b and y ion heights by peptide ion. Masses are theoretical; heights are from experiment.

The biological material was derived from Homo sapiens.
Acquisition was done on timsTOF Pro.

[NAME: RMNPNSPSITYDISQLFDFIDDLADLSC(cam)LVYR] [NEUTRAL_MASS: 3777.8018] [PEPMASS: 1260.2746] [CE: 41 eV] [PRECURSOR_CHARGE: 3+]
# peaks
338.182 ... 25 (y2), 402.192 ... 32 (b3), 437.251 ... 28 (y3)
499.245 ... 31 (b4), 550.335 ... 45 (y4), 613.287 ... 75 (b5)
688.817 ... 37 (b12++), 700.320 ... 21 (b6), 710.365 ... 89 (y5)
745.359 ... 56 (b13++), 788.875 ... 93 (b14++), 797.372 ... 42 (b7)
797.397 ... 50 (y6), 850.422 ... 29 (y14++), 852.904 ... 36 (b15++)
884.404 ... 47 (b8), 909.446 ... 100 (b16++), 910.482 ... 42 (y7)
981.469 ... 55 (y16++), 982.980 ... 30 (b17++), 997.488 ... 21 (b9)
1025.508 ... 40 (y8), 1040.494 ... 17 (b18++), 1096.546 ... 20 (y9)
1098.536 ... 19 (b10), 1102.041 ... 23 (y18++), 1114.028 ... 23 (b19++)
1170.570 ... 34 (b20++), 1209.630 ... 3 (y10), 1228.083 ... 42 (b21++)
1261.599 ... 78 (b11), 1285.597 ... 53 (b22++), 1324.657 ... 12 (y11)
1376.626 ... 23 (b12), 1377.658 ... 47 (b24++), 1391.668 ... 44 (y23++)
1439.683 ... 10 (y12), 1491.713 ... 36 (b26++), 1535.229 ... 8 (b27++)

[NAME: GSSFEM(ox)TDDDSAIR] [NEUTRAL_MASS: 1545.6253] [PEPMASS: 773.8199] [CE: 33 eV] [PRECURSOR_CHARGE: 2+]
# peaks
288.203 ... 100 (y2), 508.204 ... 67 (b5), 655.239 ... 57 (b6)
676.326 ... 77 (y6), 756.287 ... 76 (b7), 791.353 ... 32 (y7)
892.401 ... 71 (y8), 1039.436 ... 67 (y9), 1168.479 ... 28 (y10)

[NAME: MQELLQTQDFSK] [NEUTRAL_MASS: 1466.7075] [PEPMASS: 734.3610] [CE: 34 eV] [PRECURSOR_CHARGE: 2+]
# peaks
260.106 ... 77 (b2), 381.213 ... 75 (y3), 389.149 ... 39 (b3)
496.240 ... 31 (y4), 502.233 ... 54 (b4), 615.317 ... 17 (b5)
624.299 ... 28 (y5), 725.346 ... 100 (y6), 743.376 ... 9 (b6)
853.405 ... 47 (y7), 966.489 ... 23 (y8), 972.482 ... 23 (b8)
1079.573 ... 29 (y9), 1208.616 ... 17 (y10), 1321.609 ... 13 (b11)

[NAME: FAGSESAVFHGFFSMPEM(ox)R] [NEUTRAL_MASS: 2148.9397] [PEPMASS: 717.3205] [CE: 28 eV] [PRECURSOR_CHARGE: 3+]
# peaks
492.209 ... 34 (b5), 548.250 ... 59 (y4), 579.241 ... 63 (b6)
619.285 ... 58 (b12++), 627.773 ... 40 (y10++), 679.290 ... 29 (y5)
692.820 ... 56 (b13++), 736.336 ... 70 (b14++), 749.346 ... 34 (b8)
750.842 ... 47 (y12++), 766.322 ... 39 (y6), 829.876 ... 55 (y14++)
894.398 ... 100 (y15++), 896.415 ... 28 (b9), 913.391 ... 28 (y7)
937.914 ... 42 (y16++), 966.424 ... 40 (y17++), 1001.943 ... 29 (y18++)
1117.480 ... 23 (y9)

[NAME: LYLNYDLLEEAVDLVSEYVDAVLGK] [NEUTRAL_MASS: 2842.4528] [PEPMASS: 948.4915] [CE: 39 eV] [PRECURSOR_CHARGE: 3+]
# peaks
277.155 ... 44 (b2), 317.218 ... 15 (y3), 390.239 ... 35 (b3)
416.287 ... 40 (y4), 432.745 ... 37 (y8++), 487.324 ... 35 (y5)
504.282 ... 20 (b4), 590.316 ... 33 (y11++), 602.351 ... 37 (y6)
667.345 ... 47 (b5), 701.419 ... 22 (y7), 782.372 ... 32 (b6)
864.483 ... 32 (y8), 895.456 ... 45 (b7), 993.525 ... 9 (y9)
1008.540 ... 45 (b8), 1080.557 ... 100 (y10), 1137.583 ... 18 (b9)
1179.626 ... 44 (y11), 1266.625 ... 18 (b10), 1292.710 ... 17 (y12)
1407.737 ... 26 (y13), 1551.758 ... 25 (b13)

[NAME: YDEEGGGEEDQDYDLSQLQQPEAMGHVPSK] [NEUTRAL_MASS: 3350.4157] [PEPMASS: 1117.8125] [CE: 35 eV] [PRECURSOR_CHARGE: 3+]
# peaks
537.183 ... 66 (b4), 594.204 ... 63 (b5), 654.822 ... 80 (y12++)
818.909 ... 83 (y15++), 837.290 ... 100 (b8), 875.451 ... 76 (y16++)
955.467 ... 22 (y9), 1052.519 ... 91 (y10)

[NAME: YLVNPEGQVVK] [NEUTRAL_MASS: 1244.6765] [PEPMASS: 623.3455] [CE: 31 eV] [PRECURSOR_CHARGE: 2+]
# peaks
277.155 ... 58 (b2), 345.250 ... 24 (y3), 376.223 ... 70 (b3)
473.308 ... 17 (y4), 490.266 ... 3 (b4), 530.330 ... 28 (y5)
659.372 ... 33 (y6), 756.425 ... 100 (y7), 870.468 ... 87 (y8)
901.441 ... 13 (b8), 969.536 ... 39 (y9), 1000.510 ... 21 (b9)
1082.620 ... 11 (y10), 1099.578 ... 35 (b10)

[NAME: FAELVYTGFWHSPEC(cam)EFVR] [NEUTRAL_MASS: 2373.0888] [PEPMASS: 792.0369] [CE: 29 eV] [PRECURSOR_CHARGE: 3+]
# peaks
219.113 ... 48 (b2), 348.155 ... 47 (b3), 421.256 ... 46 (y3)
461.239 ... 100 (b4), 560.308 ... 43 (b5), 673.801 ... 61 (y10++)
676.327 ... 54 (b11++), 710.329 ... 39 (y5), 719.843 ... 65 (b12++)
723.371 ... 52 (b6), 775.846 ... 25 (y12++), 824.419 ... 22 (b7)
826.370 ... 73 (y13++), 907.901 ... 47 (y14++), 936.424 ... 34 (y7)
957.436 ... 25 (y15++), 1013.978 ... 58 (y16++), 1023.456 ... 33 (y8)
1078.499 ... 97 (y17++), 1114.017 ... 93 (y18++), 1160.515 ... 36 (y9)

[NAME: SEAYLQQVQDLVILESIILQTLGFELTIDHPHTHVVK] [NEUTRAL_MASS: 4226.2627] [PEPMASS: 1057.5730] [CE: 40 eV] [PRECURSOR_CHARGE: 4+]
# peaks
288.119 ... 43 (b3), 451.182 ... 48 (b4), 564.266 ... 80 (b5)
692.325 ... 28 (b6), 817.468 ... 31 (y7), 820.384 ... 37 (b7)
865.455 ... 71 (y15++), 919.452 ... 53 (b8), 921.997 ... 41 (y16++)
972.521 ... 30 (y17++), 1036.550 ... 30 (y18++), 1047.510 ... 13 (b9)
1093.092 ... 63 (y19++), 1149.634 ... 100 (y20++), 1206.176 ... 65 (y21++)
1249.691 ... 47 (y22++), 1275.622 ... 44 (b11), 1374.690 ... 35 (b12)

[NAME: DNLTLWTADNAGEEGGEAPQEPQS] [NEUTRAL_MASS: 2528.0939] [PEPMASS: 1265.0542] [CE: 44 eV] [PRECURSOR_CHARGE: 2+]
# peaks
331.161 ... 33 (y3), 444.209 ... 53 (b4), 460.204 ... 42 (y4)
557.293 ... 82 (b5), 588.262 ... 39 (y5), 685.315 ... 100 (y6)
743.372 ... 41 (b6), 756.352 ... 35 (y7), 844.420 ... 5 (b7)
885.395 ... 35 (y8), 915.457 ... 26 (b8), 999.438 ... 11 (y10)
1030.484 ... 11 (b9), 1128.480 ... 28 (y11), 1215.564 ... 19 (b11)
1257.523 ... 5 (y12), 1314.544 ... 46 (y13), 1401.628 ... 19 (b13)
1530.671 ... 31 (b14), 1587.692 ... 29 (b15), 1685.688 ... 16 (y17)